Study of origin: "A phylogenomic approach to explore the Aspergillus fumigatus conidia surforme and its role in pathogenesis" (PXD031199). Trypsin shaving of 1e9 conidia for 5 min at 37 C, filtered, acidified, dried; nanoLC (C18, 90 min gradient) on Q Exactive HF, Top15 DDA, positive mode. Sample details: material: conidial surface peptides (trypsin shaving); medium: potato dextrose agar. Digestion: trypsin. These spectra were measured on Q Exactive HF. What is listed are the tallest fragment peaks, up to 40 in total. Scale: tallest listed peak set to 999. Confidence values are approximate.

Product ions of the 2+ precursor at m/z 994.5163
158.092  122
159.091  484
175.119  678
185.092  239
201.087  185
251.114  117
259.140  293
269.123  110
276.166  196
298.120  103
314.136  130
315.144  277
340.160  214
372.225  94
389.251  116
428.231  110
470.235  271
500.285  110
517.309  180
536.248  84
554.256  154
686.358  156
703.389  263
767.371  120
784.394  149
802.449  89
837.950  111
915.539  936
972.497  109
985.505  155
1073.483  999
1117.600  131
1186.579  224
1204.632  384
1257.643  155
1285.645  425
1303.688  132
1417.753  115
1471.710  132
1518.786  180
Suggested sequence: (+42.01)-AAERTNVSSDLVWQITR
Match probability: 99%
Competing matches: nothing close
Monoisotopic mass: 1987.0123 Da
Mass error: +2.9 ppm
Matched intensity: 90%
Bond coverage: 13 of 16
Measured neutral mass: 1987.018 Da
Matched peaks: 175.119 = y1, 276.166 = y2, 389.251 = y3, 517.309 = y4, 703.389 = y5, 915.539 = y7, 1117.600 = y9, 1204.632 = y10, 1417.753 = y12, 1518.786 = y13, 837.950 = y14^2+, 185.092 = b2, 314.136 = b3, 470.235 = b4, 784.394 = b7, 1073.483 = b10, 1186.579 = b11, 1285.645 = b12, 1471.710 = b13, 158.092 = y1-NH3, 259.140 = y2-NH3, 372.225 = y3-NH3, 500.285 = y4-NH3, 686.358 = y5-NH3, 554.256 = b5-NH3, 767.371 = b7-NH3, 1257.643 = a12, 985.505 = prec-H2O^2+, 201.087 = internal AE, 315.144 = internal WQ, 428.231 = internal WQI, 159.091 = Imm-W